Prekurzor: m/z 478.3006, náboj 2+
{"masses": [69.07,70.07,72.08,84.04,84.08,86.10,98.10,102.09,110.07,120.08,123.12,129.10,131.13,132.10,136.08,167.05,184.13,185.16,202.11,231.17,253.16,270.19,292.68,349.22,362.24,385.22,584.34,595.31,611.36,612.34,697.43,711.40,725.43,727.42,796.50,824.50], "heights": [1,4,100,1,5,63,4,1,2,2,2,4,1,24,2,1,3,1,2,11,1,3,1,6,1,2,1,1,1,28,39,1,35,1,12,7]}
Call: LRDLGGIVL (weak); KAANNLIVL (very weak); IDRINLVI (very weak)
Observed mass: 954.587 Da
Peak assignments (top candidate): y1+ = 132.10, y2+ = 231.17, b2+ = 270.19, b3+ = 385.22, b6+ = 612.34, b7+ = 725.43, b8+ = 824.50, b2-NH3+ = 253.16, b6-NH3+ = 595.31, a6+ = 584.34, a7+ = 697.43, a8+ = 796.50, immonium V = 72.08, immonium L/I = 86.10

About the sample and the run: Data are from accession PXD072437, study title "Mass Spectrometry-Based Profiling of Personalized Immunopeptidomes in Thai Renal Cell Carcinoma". The sample was obtained from Homo sapiens. Tissue pulverised and lysed; HLA class I complexes immunopurified with W6/32 antibody on Protein G; peptides eluted in 10% acetic acid; offline RP-HPLC into 11 pooled fractions; nano LC-MS/MS on Q Exactive, label-free. Recorded for this sample: material: kidney tumour tissue; clinical group: renal cell carcinoma; extract: HLA class I immunopeptides (W6/32 immunoprecipitation); fraction: 6. Proteolytic digestion was not part of the sample preparation. Measurements were performed with Q Exactive HF as the instrument.